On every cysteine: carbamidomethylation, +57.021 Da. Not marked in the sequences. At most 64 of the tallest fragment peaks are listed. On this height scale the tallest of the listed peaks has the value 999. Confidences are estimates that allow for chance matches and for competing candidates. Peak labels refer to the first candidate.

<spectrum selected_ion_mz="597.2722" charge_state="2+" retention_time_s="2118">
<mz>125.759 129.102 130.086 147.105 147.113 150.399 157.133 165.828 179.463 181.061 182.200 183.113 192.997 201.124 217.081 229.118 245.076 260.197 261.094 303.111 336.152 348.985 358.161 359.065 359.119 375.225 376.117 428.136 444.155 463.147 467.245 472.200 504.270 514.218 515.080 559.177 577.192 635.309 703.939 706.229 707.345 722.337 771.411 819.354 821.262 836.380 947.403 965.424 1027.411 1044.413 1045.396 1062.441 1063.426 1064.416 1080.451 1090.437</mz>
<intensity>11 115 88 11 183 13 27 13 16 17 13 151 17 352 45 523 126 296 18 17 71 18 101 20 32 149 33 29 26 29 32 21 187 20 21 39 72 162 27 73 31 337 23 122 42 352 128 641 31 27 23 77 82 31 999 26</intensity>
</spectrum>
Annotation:
129.102,y1-18
130.086,y1-17
147.113,y1
201.124,a2
217.081,DE-28 internal
229.118,b2
245.076,DE internal
260.197,y2
358.161,b3
359.119,DEN internal
375.225,y3
376.117,MED internal
463.147,SMED internal
472.200,b4
504.270,y4
635.309,y5
722.337,y6
819.354,y7-17
836.380,y7
965.424,y8
1062.441,y9-18
1063.426,y9-17
1080.451,y9
Match: IDENSMEDIK
How sure: near certain, 99%
Mods: none; Molecular formula: C48H80N12O21S; Theoretical neutral mass: 1192.5282 Da; Precursor error: +1.4 ppm; Share of listed intensity explained: 82%; Bond coverage: 9 of 9; From protein: Chloride intracellular channel protein 4 (CLIC4, Q9Y696); Taxon: Homo sapiens; Neutral mass: 1192.530 Da

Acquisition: Species sampled: Homo sapiens. The technique used to fragment the peptides was HCD.